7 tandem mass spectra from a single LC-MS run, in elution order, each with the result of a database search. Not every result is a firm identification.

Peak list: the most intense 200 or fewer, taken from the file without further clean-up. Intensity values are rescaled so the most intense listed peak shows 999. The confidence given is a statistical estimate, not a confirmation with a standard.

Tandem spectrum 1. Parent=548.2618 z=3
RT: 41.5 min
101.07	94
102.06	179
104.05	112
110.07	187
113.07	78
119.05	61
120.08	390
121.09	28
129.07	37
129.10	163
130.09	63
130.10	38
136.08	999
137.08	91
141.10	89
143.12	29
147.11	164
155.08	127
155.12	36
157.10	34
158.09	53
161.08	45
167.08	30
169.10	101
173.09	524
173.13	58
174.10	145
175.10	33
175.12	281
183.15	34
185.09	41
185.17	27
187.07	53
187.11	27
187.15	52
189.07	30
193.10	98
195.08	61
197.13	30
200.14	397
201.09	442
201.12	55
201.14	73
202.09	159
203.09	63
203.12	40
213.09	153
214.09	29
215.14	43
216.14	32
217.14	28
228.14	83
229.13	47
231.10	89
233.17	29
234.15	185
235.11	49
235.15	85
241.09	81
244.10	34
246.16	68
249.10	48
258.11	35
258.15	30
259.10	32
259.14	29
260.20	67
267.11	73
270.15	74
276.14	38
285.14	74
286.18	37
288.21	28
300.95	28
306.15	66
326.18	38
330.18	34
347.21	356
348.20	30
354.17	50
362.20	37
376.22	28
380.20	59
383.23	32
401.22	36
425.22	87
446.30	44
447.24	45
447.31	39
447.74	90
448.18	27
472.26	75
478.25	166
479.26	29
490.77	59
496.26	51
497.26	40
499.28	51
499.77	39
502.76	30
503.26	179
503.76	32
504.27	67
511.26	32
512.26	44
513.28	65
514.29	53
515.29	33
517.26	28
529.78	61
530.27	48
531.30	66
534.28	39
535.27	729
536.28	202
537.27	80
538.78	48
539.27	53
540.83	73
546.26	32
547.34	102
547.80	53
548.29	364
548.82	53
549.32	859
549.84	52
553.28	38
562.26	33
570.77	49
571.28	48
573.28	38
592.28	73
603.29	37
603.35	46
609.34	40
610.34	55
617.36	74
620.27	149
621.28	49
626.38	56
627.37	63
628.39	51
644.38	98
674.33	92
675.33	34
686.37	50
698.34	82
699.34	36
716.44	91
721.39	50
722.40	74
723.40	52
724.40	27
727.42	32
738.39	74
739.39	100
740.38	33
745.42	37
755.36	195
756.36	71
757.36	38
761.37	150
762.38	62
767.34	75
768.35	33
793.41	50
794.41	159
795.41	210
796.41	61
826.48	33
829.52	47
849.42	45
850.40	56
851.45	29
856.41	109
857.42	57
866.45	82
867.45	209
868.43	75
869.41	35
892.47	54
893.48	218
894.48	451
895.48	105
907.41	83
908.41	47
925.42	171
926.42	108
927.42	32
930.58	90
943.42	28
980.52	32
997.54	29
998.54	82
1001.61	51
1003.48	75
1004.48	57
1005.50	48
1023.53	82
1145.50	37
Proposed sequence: EEIEHFTGYGMTAR as its M+2 isotope
Confidence in the match: very high, 99%
Mods: none
Formula: C71H105N19O24S
Calculated monoisotopic mass: 1639.7301 Da
Share of listed intensity explained: 32%
From protein: ATP-dependent Clp protease ATP-binding subunit (C122C_0264, A0A9Q3SW81)
Residues: 61-74
Taxon: Leuconostoc gasicomitatum
Annotated peaks:
136.08 Y immonium
535.27 y5
120.08 F immonium
347.21 y3
175.12 y1
536.28 y5 iso1
755.36 y7
110.07 H immonium
102.06 a1
925.42 b8-H2O
478.25 y4
620.27 b5-H2O
104.05 M immonium
856.41 y8
926.42 b8-H2O iso1
137.08 Y immonium iso1
231.10 a2
698.34 y6
241.09 b2-H2O
1003.48 y9
767.34 b6-H2O
756.36 y7 iso1
246.16 y2
306.15 int FTG
380.20 int IEH
857.42 y8 iso1
1004.48 y9 iso1
158.09 y1-NH3
354.17 b3-H2O
621.28 b5-H2O iso1
570.77 y10²⁺
571.28 y10²⁺ iso1
229.13 y2-NH3
757.36 y7 iso2
1145.50 b10-H2O
699.34 y6 iso1
330.18 y3-NH3
562.26 y10-NH3²⁺
768.35 b6-H2O iso1
259.10 b2
927.42 b8-H2O iso2
479.26 y4 iso1
259.14 y5-H2O²⁺
121.09 F immonium iso1
517.26 y5-H2O
943.42 b8

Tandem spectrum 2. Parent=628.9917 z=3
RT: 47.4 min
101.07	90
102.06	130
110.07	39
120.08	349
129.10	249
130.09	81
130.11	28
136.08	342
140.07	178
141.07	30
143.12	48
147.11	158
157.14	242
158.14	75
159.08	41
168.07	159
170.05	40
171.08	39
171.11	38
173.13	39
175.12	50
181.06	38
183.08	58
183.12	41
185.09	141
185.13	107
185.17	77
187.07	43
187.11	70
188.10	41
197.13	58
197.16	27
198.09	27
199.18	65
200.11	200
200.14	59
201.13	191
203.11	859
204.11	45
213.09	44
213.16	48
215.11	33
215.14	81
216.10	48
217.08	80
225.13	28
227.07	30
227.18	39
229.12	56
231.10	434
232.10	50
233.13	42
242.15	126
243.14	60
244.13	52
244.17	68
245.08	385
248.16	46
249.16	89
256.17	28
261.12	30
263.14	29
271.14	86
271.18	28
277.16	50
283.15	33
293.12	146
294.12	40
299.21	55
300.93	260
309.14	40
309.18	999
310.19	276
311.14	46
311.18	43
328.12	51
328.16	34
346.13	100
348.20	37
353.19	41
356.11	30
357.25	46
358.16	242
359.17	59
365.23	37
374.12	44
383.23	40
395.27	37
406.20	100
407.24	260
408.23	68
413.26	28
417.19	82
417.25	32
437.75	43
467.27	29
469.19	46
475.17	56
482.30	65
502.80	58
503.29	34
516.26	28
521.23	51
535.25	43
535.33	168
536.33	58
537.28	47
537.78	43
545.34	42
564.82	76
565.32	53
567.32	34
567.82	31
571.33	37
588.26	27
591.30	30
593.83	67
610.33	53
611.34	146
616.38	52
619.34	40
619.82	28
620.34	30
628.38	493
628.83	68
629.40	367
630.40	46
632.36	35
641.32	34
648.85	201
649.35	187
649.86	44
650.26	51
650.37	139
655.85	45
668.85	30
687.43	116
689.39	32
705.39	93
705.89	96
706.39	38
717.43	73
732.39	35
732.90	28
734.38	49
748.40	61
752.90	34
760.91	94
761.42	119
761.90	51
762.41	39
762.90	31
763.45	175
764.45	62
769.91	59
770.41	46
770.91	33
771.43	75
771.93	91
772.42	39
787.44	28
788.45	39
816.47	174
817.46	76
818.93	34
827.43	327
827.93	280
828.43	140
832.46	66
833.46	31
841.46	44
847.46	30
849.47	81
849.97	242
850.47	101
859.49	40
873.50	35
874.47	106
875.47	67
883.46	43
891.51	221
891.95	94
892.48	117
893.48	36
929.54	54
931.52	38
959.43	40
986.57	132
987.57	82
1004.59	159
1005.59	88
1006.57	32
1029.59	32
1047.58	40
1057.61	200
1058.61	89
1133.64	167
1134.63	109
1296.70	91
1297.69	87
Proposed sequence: TEDELYEIQLDKPYK as its M+1 isotope
Confidence in the match: very high, 99%
Mods: none
Formula: C85H130N18O30
Calculated monoisotopic mass: 1882.9200 Da
Share of listed intensity explained: 37%
Annotated peaks:
203.11 a2
231.10 b2
136.08 Y immonium
827.43 y13²⁺
827.93 y13²⁺ iso1
407.24 y3
129.10 y1-H2O
358.16 int DEL
891.51 y7
648.85 y10²⁺
649.35 y10²⁺ iso1
763.45 y6
535.33 y4
1133.64 y9
1004.59 y8
147.11 y1
828.43 y13²⁺ iso2
986.57 y8-H2O
102.06 E immonium
874.47 y7-NH3
406.20 int ELY
346.13 b3
705.89 y11²⁺ iso1
760.91 y12-H2O²⁺
891.95 y14²⁺
705.39 y11²⁺
1296.70 y10
101.07 Q immonium
1005.59 y8 iso1
1297.69 y10 iso1
987.57 y8-H2O iso1
130.09 y1-NH3
875.47 y7-NH3 iso1
764.45 y6 iso1
769.91 y12²⁺
359.17 int DEL iso1
502.80 y8²⁺
475.17 b4
328.12 b3-H2O
232.10 b2 iso1
770.41 y12²⁺ iso1
204.11 a2 iso1
649.86 y10²⁺ iso2
374.12 int EDE
213.09 b2-H2O
437.75 y7-NH3²⁺
873.50 y7-H2O
567.32 y9²⁺
770.91 y12²⁺ iso2
567.82 y9²⁺ iso1
356.11 int EDE-H2O
130.11 y1-H2O iso1
588.26 b5

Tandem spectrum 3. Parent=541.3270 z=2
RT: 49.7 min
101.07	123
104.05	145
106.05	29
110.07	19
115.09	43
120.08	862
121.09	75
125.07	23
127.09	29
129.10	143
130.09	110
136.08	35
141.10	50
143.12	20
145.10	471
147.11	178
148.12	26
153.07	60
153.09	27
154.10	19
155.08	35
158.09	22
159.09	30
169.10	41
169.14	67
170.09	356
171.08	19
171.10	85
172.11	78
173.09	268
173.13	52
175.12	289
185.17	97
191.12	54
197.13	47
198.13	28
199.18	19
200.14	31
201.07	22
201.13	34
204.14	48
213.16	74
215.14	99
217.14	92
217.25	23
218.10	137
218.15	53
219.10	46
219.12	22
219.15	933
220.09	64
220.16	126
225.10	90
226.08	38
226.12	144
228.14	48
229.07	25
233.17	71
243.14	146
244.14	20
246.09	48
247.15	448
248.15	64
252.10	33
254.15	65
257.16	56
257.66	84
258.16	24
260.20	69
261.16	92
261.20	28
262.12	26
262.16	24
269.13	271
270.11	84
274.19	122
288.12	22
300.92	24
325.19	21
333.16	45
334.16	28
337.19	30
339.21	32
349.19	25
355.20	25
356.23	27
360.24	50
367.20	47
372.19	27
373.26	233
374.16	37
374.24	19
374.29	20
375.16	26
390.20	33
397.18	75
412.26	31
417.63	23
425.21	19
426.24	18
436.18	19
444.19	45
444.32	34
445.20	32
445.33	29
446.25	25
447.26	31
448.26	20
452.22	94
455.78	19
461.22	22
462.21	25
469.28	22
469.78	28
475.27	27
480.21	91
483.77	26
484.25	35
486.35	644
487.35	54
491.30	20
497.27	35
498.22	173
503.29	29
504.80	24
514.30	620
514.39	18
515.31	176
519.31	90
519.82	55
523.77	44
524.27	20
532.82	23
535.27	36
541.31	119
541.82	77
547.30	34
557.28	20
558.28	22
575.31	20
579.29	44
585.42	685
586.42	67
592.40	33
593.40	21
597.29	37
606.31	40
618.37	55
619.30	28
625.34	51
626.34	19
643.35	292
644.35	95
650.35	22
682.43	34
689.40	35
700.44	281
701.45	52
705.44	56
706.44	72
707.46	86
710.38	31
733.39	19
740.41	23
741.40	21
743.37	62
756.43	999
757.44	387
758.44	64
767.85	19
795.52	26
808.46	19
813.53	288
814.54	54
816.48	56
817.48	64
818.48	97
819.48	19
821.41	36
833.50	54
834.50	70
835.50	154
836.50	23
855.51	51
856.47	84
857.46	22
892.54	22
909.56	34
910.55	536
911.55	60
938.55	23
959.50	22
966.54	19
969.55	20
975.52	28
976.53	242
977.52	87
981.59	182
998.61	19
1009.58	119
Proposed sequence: none found

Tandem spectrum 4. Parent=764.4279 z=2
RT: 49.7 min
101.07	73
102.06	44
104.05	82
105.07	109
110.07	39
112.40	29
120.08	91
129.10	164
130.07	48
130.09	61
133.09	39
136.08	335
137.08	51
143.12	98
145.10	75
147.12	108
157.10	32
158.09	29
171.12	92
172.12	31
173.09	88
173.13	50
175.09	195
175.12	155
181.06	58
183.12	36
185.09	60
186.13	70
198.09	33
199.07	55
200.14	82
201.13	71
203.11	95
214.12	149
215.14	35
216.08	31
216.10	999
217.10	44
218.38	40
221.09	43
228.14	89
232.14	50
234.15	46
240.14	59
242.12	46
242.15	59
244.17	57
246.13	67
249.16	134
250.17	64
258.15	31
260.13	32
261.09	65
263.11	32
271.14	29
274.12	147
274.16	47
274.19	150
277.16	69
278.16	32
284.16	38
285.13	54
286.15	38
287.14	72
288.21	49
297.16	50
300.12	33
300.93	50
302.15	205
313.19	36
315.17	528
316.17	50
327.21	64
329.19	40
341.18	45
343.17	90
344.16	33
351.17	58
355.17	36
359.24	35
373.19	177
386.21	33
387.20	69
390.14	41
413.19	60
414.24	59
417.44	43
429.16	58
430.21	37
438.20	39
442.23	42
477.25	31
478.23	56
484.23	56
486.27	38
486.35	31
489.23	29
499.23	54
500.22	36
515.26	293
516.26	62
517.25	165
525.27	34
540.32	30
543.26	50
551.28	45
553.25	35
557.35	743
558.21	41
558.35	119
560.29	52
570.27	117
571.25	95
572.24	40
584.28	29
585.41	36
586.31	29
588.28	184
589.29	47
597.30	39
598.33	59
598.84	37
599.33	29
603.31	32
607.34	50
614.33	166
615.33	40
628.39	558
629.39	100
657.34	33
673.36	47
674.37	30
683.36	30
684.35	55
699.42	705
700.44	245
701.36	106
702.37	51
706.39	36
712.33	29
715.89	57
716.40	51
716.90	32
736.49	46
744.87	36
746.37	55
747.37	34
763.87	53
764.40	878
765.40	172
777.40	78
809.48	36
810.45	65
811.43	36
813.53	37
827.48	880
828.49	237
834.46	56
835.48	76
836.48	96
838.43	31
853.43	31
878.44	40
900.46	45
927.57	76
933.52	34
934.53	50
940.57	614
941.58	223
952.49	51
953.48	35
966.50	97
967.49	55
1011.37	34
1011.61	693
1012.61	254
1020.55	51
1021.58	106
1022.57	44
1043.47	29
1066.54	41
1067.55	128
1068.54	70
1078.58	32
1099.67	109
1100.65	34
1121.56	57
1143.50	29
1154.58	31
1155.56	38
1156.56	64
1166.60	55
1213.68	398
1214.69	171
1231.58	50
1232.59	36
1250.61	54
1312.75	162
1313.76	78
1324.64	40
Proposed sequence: SQVW[Oxidation]ALQAAPTALR
Confidence in the match: high, 90%
Mods: oxidation on W4
Formula: C68H110N20O20
Calculated monoisotopic mass: 1526.8205 Da
Mass error: +13.6 ppm
Share of listed intensity explained: 53%
From protein: 2,3-butanediol dehydrogenase, S-alcohol forming, (S)-acetoin-specific (C122C_1920, A0A9Q3XTX1)
Residues: 114-127
Taxon: Leuconostoc gasicomitatum
Annotated peaks:
216.10 b2
827.48 y8
557.35 y5
699.42 y7
1011.61 y10
940.57 y9
628.39 y6
315.17 b3
1213.68 y11
515.26 int W[Oxidation]ALQ
1012.61 y10 iso1
828.49 y8 iso1
941.58 y9 iso1
302.15 int VW[Oxidation]
588.28 b5
373.19 int VW[Oxidation]A
1214.69 y11 iso1
517.25 b4
1312.75 y12
175.12 y1
274.12 int W[Oxidation]A
558.35 y5 iso1
570.27 b5-H2O
629.39 y6 iso1
228.14 int QV
173.09 int TA
200.14 int QV-CO
1313.76 y12 iso1
145.10 int TA-CO
101.07 Q immonium
387.20 int W[Oxidation]AL
246.13 int W[Oxidation]A-CO
810.45 y8-NH3
516.26 int W[Oxidation]ALQ iso1
240.14 int AAP
242.15 int LQ
199.07 b2-NH3
684.35 b6-NH3
499.23 b4-H2O
560.29 a5
316.17 b3 iso1
297.16 b3-H2O
288.21 y2
274.16 int VW[Oxidation]-CO
589.29 b5 iso1
341.18 int AAPT
217.10 b2 iso1
430.21 int QVW[Oxidation]
811.43 b7-H2O
313.19 int ALQ
500.22 b4-NH3
809.48 y8-H2O
359.24 y3
198.09 b2-H2O
683.36 b6-H2O
540.32 y5-NH3
158.09 y1-NH3

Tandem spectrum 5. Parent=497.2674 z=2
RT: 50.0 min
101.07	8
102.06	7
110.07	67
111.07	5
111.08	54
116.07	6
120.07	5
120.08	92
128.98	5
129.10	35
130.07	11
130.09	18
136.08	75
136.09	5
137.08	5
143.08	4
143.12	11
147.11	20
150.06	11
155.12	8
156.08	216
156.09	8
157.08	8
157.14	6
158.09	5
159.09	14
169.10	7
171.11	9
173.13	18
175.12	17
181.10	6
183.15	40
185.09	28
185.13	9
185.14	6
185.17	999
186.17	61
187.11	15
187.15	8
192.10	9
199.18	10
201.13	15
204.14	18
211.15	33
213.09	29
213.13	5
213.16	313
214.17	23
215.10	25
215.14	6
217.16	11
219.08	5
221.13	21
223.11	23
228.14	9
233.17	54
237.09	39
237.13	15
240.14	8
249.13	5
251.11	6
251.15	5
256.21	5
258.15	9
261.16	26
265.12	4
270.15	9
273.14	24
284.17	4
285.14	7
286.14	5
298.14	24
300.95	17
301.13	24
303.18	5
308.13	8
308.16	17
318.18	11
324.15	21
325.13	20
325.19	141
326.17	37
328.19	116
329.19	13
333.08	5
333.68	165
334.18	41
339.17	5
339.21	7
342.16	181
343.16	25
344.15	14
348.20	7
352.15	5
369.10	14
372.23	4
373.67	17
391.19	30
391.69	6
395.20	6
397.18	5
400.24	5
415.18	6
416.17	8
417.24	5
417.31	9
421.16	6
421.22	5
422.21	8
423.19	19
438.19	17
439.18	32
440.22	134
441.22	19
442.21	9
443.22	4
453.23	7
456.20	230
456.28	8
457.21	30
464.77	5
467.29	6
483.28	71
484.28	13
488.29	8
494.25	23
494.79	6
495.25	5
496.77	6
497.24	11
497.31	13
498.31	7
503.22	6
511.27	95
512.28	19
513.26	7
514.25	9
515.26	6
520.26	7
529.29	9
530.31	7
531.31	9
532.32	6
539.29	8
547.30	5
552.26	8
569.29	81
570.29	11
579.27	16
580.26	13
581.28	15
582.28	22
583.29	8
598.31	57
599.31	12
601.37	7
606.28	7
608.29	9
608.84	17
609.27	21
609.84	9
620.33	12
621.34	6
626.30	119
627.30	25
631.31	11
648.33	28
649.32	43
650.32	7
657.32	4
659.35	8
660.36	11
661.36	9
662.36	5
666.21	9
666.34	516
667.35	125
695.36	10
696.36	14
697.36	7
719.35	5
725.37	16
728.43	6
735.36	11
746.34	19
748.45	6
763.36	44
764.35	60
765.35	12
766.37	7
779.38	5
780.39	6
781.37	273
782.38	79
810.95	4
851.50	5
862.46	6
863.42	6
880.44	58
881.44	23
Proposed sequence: IVDPINWH
Confidence in the match: very high, 99%
Mods: none
Formula: C47H68N12O12
Calculated monoisotopic mass: 992.5080 Da
Mass error: +12.3 ppm
Share of listed intensity explained: 70%
Peptide ends: one end was not made by the enzyme
Annotated peaks:
185.17 a2
666.34 y5
213.16 b2
781.37 y6
456.20 y3
156.08 y1
342.16 y2
333.68 y5²⁺
325.19 int PIN
440.22 int DPIN
667.35 y5 iso1
328.19 b3
511.27 int PINW
569.29 y4
782.38 y6 iso1
110.07 H immonium
186.17 a2 iso1
764.35 y6-NH3
880.44 y7
763.36 y6-H2O
649.32 y5-NH3
334.18 y5²⁺ iso1
183.15 int PI-CO
211.15 int PI
439.18 y3-NH3
457.21 y3 iso1
391.19 y6²⁺
213.09 int DP
185.09 int DP-CO
215.10 int VD
343.16 y2 iso1
273.14 int NW-CO
301.13 int NW
214.17 b2 iso1
881.44 y7 iso1
324.15 y2-H2O
512.28 int PINW iso1
441.22 int DPIN iso1
438.19 y3-H2O
187.11 int VD-CO
159.09 W immonium
329.19 b3 iso1
765.35 y6-NH3 iso1
570.29 y4 iso1
228.14 int IN
157.08 y1 iso1
552.26 y4-NH3
391.69 y6²⁺ iso1
863.42 y7-NH3
111.07 H immonium iso1

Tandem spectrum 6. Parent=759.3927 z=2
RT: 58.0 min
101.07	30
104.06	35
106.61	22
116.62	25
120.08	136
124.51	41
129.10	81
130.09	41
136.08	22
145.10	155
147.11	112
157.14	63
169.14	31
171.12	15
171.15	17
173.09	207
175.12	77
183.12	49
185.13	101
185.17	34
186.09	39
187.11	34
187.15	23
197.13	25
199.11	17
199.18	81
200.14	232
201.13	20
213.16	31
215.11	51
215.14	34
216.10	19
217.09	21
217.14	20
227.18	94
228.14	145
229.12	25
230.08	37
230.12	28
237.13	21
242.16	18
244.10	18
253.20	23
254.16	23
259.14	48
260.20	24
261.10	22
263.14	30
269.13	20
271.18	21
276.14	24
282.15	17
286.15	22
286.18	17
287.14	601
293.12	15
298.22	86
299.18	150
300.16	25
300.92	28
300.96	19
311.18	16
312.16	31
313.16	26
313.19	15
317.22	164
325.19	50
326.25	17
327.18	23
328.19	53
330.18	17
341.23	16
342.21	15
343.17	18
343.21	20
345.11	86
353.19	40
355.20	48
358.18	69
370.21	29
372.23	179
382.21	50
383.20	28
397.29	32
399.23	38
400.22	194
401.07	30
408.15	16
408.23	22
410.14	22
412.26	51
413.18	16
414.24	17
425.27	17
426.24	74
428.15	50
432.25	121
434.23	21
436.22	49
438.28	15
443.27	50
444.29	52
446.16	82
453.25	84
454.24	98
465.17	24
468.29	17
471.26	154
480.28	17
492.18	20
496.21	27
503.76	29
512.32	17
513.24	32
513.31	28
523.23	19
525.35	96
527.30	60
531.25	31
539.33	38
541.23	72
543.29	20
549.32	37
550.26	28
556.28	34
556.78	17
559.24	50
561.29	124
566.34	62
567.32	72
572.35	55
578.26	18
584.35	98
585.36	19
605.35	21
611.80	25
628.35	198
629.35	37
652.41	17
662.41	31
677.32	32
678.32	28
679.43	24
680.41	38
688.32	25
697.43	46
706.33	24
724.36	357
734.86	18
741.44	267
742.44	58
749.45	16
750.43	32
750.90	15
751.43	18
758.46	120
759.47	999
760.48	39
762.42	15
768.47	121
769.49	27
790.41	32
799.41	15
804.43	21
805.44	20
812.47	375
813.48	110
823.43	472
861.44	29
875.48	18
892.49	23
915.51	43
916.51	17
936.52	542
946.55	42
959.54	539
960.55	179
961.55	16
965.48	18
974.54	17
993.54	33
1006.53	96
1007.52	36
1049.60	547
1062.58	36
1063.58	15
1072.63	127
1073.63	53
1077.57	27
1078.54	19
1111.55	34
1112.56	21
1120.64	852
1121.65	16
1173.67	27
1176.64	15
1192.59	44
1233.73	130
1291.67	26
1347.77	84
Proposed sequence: GGDDTLFALTN[Ammonia-loss]GVVR
Confidence in the match: moderate, 70%
Annotated peaks:
959.54 y9
812.47 y8
741.44 y7
628.35 y6
960.55 y9 iso1
120.08 F immonium
1072.63 y10
813.48 y8 iso1
345.11 b4
446.16 b5
175.12 y1
541.23 b6-H2O
527.30 y5
742.44 y7 iso1
1073.63 y10 iso1
428.15 b5-H2O
353.19 int N[Ammonia-loss]GVV
629.35 y6 iso1
230.08 b3
312.16 int LTN[Ammonia-loss]
383.20 int ALTN[Ammonia-loss]
1173.67 y11
480.28 y9²⁺
286.18 int ALT
961.55 y9 iso2

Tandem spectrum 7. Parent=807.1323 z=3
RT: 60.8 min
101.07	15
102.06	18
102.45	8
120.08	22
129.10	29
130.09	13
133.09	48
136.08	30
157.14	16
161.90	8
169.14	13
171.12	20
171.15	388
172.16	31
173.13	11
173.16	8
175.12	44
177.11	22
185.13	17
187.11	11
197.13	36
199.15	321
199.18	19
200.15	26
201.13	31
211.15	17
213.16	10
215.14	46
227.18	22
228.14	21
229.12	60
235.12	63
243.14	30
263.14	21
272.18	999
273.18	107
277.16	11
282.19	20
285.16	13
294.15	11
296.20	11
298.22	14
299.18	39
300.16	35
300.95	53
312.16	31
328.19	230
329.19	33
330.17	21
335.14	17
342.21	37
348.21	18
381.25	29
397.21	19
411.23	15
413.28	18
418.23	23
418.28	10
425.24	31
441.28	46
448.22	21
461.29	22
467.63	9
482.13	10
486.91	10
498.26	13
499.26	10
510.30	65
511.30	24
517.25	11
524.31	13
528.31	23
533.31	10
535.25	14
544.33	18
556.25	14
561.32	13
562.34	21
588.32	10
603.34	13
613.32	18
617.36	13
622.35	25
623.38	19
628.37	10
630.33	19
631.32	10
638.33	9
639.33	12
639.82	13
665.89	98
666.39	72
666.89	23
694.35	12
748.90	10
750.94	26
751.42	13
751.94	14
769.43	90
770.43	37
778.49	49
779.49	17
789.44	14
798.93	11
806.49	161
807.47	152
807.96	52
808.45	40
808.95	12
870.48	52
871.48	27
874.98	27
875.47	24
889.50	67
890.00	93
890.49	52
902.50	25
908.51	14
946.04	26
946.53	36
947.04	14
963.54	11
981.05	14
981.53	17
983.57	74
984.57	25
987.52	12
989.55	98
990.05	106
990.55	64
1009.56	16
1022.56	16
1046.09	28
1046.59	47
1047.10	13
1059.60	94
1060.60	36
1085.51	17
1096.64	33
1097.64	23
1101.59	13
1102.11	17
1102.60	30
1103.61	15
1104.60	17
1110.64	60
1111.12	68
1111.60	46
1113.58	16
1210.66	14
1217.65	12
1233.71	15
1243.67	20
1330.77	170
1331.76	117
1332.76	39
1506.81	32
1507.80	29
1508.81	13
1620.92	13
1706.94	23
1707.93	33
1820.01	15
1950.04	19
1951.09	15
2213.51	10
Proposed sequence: VVELSIYNGIPHLLTPVVSDPR as its M+1 isotope
Confidence in the match: very high, 98%
Mods: none
Formula: C111H180N28O32
Calculated monoisotopic mass: 2417.3318 Da
Share of listed intensity explained: 67%
Annotated peaks:
272.18 y2
171.15 a2
199.15 b2
328.19 b3
1330.77 y12
1331.76 y12 iso1
273.18 y2 iso1
990.05 y18²⁺ iso1
989.55 y18²⁺
665.89 y12²⁺
890.00 y16²⁺ iso1
769.43 y7
983.57 y9
666.39 y12²⁺ iso1
889.50 y16²⁺
510.30 b5-H2O
990.55 y18²⁺ iso2
235.12 int PH
229.12 int VE
870.48 y8
1046.59 y19²⁺ iso1
215.14 int LT
441.28 b4
175.12 y1
1332.76 y12 iso2
770.43 y7 iso1
342.21 int VEL
197.13 int PV
329.19 b3 iso1
1096.64 y10
172.16 a2 iso1
312.16 int ELS-H2O
201.13 int LS
1102.60 y20-NH3²⁺ iso1
136.08 Y immonium
243.14 int EL
1046.09 y19²⁺
871.48 y8 iso1
200.15 b2 iso1
946.04 y17²⁺
750.94 y14²⁺
984.57 y9 iso1
511.30 b5-H2O iso1
1097.64 y10 iso1
666.89 y12²⁺ iso2
528.31 b5
461.29 int IPHL
227.18 int LL
562.34 int PHLLT
330.17 int ELS
448.22 int IYNG
171.12 int GI
199.18 int LL-CO
623.38 b6-H2O
102.06 E immonium
348.21 int IPH
413.28 a4
1102.11 y20-NH3²⁺
335.14 int YNG
211.15 int IP
1233.71 y11
981.05 y18-NH3²⁺
1047.10 y19²⁺ iso2
498.26 int PVVSD
751.42 y7-H2O
169.14 int PV-CO
285.16 int NGI
617.36 y11²⁺
187.11 int VS
296.20 int PVV
173.13 int LS-CO
277.16 int IY

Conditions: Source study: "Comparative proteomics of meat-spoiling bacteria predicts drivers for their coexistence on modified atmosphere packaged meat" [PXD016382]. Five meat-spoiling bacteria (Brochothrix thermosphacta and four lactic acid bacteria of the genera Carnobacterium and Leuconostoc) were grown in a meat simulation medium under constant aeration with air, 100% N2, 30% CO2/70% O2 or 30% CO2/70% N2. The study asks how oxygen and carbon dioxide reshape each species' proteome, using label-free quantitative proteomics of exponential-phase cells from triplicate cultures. Sample conditions: material: bacterial cells; medium: meat simulation medium; time: exponential growth phase. The protease here was trypsin. Data were collected with HCD fragmentation on Q Exactive HF-X.